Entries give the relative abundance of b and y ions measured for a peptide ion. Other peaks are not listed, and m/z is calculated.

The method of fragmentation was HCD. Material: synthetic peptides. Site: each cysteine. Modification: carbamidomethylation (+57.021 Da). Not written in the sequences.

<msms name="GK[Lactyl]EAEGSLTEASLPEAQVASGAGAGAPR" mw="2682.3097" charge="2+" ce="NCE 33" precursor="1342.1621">
<mz_array>258.14 743.38 814.42 1338.68 1839.92</mz_array>
<intensity_array>19 19 17 100 23</intensity_array>
<assignment>"b2" "y9" "y10" "y15" "y20"</assignment>
</msms>

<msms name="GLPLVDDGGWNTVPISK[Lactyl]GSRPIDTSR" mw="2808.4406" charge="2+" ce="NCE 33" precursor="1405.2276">
<mz_array>175.12 262.15 268.17 363.20 381.25 478.23 480.32 688.36 743.40 843.46 900.48 1022.03 1050.55 1108.06 1275.67 1320.17 1324.65 1485.80 1584.87</mz_array>
<intensity_array>12 2 5 55 1 5 2 15 2 3 2 2 100 31 2 6 2 4 2</intensity_array>
<assignment>"y1" "y2" "b3" "y3" "b4" "y4" "b5" "y6" "y13^2" "y15^2" "y16^2" "y18^2" "y19^2" "y20^2" "y11" "y24^2" "b13" "y13" "y14"</assignment>
</msms>

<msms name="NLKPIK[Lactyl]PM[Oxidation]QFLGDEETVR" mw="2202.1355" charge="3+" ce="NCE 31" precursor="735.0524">
<mz_array>175.12 228.13 274.19 356.23 375.24 383.74 432.27 453.28 504.28 505.79 533.26 566.37 569.82 597.29 633.32 643.35 670.81 699.89 719.34 748.35 766.48 785.92 805.37 819.40 850.44 918.45 988.51 1010.57 1045.05 1065.52 1138.63 1193.58 1285.70 1340.62 1437.67</mz_array>
<intensity_array>16 24 2 8 16 7 5 2 10 5 3 11 11 2 27 3 1 3 27 10 50 1 100 8 1 65 11 4 2 28 3 18 1 2 12</intensity_array>
<assignment>"y1" "b2" "y2" "b3" "y3" "b6^2" "b7^2" "b4" "y4" "b8^2" "y9^2" "b5" "b9^2" "y10^2" "y5" "b10^2" "y11^2" "b11^2" "y12^2" "y6" "b6" "b13^2" "y7" "y13^2" "b14^2" "y8" "y16^2" "b8" "y17^2" "y9" "b9" "y10" "b10" "y11" "y12"</assignment>
</msms>

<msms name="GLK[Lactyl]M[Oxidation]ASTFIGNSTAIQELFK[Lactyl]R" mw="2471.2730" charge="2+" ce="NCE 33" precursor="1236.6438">
<mz_array>171.11 175.12 371.23 375.24 518.26 522.30 635.39 764.43 892.49 1005.57 1076.61 1177.66 1264.69 1378.73 1435.75 1548.84 1695.91 1796.95 1883.99 1955.02</mz_array>
<intensity_array>7 34 31 10 6 12 13 11 31 12 19 15 21 14 100 36 22 20 16 9</intensity_array>
<assignment>"b2" "y1" "b3" "y2" "b4" "y3" "y4" "y5" "y6" "y7" "y8" "y9" "y10" "y11" "y12" "y13" "y14" "y15" "y16" "y17"</assignment>
</msms>

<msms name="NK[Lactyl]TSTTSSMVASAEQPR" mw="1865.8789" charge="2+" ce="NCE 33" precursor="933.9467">
<mz_array>175.12 272.17 315.17 400.23 416.21 687.34 758.38 1162.55 1263.60 1552.73</mz_array>
<intensity_array>79 23 100 17 21 21 22 25 20 24</intensity_array>
<assignment>"y1" "y2" "b2" "y3" "b3" "y6" "y7" "y11" "y12" "y15"</assignment>
</msms>

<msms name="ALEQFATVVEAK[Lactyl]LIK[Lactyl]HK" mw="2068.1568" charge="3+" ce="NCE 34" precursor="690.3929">
<mz_array>147.11 185.13 284.17 314.17 442.23 484.29 491.31 555.83 589.30 597.37 605.36 654.90 660.34 705.42 710.46 740.94 814.47 878.50 910.57 943.03 981.61 1110.65 1209.72 1308.79 1409.84 1480.87 1627.94</mz_array>
<intensity_array>15 85 44 15 4 65 9 12 4 34 36 21 56 28 44 27 18 4 37 6 60 87 100 27 25 12 7</intensity_array>
<assignment>"y1" "b2" "y2" "b3" "b4" "y3" "y7^2" "y8^2" "b5" "y4" "y9^2" "y10^2" "b6" "y11^2" "y5" "y12^2" "y13^2" "y14^2" "y6" "y15^2" "y7" "y8" "y9" "y10" "y11" "y12" "y13"</assignment>
</msms>

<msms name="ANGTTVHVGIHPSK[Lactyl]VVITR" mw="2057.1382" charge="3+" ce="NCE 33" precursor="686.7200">
<mz_array>175.12 186.09 243.11 389.25 437.77 486.30 488.32 554.83 587.39 639.88 681.33 689.41 757.94 780.40 787.50 807.48 837.42 858.00 874.54 908.53 937.04 950.51 971.59 1087.56 1108.65 1221.73 1278.75 1377.82</mz_array>
<intensity_array>36 19 11 8 3 64 18 8 20 19 6 25 62 6 18 19 4 19 21 5 17 13 100 13 26 3 32 10</intensity_array>
<assignment>"y1" "b2" "b3" "y3" "y7^2" "y8^2" "y4" "y9^2" "y5" "y11^2" "b7" "y12^2" "y13^2" "b8" "y6" "y14^2" "b9" "y15^2" "y7" "y16^2" "y17^2" "b10" "y8" "b11" "y9" "y10" "y11" "y12"</assignment>
</msms>

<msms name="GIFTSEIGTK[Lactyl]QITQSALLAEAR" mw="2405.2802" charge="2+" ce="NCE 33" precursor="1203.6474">
<mz_array>171.11 175.12 246.16 318.18 375.20 419.23 446.24 506.26 559.32 635.30 672.40 743.44 748.39 830.47 906.46 958.53 1059.58 1172.66 1300.72 1500.84 1601.89 1658.91 1771.99 1901.03 1988.07</mz_array>
<intensity_array>4 25 20 8 15 8 26 2 22 11 11 13 6 29 56 20 61 36 57 35 21 100 27 6 8</intensity_array>
<assignment>"b2" "y1" "y2" "b3" "y3" "b4" "y4" "b5" "y5" "b6" "y6" "y7" "b7" "y8" "b9" "y9" "y10" "y11" "y12" "y13" "y14" "y15" "y16" "y17" "y18"</assignment>
</msms>

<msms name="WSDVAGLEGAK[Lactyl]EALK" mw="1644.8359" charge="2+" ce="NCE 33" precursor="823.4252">
<mz_array>147.11 260.20 274.12 331.23 389.15 460.28 488.21 559.25 616.27 658.31 660.39 729.36 731.43 788.45 917.49 1030.58 1087.60 1158.64 1257.70 1372.73 1459.76</mz_array>
<intensity_array>14 9 21 14 68 19 9 8 1 7 20 4 11 56 57 20 100 97 13 23 19</intensity_array>
<assignment>"y1" "y2" "b2" "y3" "b3" "y4" "b4" "b5" "b6" "b12^2" "y5" "b7" "y6" "y7" "y8" "y9" "y10" "y11" "y12" "y13" "y14"</assignment>
</msms>